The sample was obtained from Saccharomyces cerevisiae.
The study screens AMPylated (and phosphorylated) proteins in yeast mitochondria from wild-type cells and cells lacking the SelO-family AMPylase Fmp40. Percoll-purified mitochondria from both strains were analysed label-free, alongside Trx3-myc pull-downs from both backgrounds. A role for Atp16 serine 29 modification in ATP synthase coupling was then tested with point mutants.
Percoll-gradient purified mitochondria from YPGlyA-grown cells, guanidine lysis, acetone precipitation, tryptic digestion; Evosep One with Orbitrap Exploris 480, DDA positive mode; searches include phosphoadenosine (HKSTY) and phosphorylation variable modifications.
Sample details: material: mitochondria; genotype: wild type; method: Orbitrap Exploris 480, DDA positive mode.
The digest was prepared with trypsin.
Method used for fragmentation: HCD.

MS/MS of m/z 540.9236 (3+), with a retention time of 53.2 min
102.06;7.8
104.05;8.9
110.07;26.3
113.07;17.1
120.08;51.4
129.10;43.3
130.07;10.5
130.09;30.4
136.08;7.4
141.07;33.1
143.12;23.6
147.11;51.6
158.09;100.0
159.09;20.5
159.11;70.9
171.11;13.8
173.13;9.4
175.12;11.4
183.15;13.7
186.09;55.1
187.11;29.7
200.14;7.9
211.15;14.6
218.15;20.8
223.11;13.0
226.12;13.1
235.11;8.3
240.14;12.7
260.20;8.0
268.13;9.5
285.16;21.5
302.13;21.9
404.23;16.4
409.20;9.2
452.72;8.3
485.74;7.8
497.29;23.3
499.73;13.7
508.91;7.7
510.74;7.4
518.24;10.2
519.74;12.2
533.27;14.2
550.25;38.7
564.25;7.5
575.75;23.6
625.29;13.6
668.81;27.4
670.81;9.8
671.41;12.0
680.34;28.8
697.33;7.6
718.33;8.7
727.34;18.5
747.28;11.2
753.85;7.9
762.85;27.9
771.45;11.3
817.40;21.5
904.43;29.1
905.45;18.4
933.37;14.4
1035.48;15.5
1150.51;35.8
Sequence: NAVSVDMSHFEWAK (99%)
Calculated monoisotopic mass: 1619.7402 Da
Precursor error: +5.4 ppm
Matched intensity: 67%
Source protein: Mitochondrial inner membrane i-AAA protease supercomplex subunit YME1 (YME1, P32795)
Species: Saccharomyces cerevisiae
Observed mass: 1619.749 Da
Ion assignments:
  102.06 E immonium
  104.05 M immonium
  110.07 H immonium
  120.08 F immonium
  129.10 y1-H2O
  130.09 y1-NH3
  143.12 int(AV-CO)
  147.11 y1
  158.09 a2
  159.09 W immonium
  159.11 int(VS-CO)
  171.11 int(AV)
  186.09 b2
  187.11 int(VS)
  200.14 y2-H2O
  218.15 y2
  268.13 b3-NH3
  285.16 b3
  302.13 int(SVD)
  404.23 y3
  409.20 y6++
  452.72 y7++
  518.24 y8++
  533.27 y4
  575.75 y9++
  625.29 y10++
  668.81 y11++
  680.34 y5
  753.85 y13++
  817.40 y6
  904.43 y7
  1035.48 y8
  1150.51 y9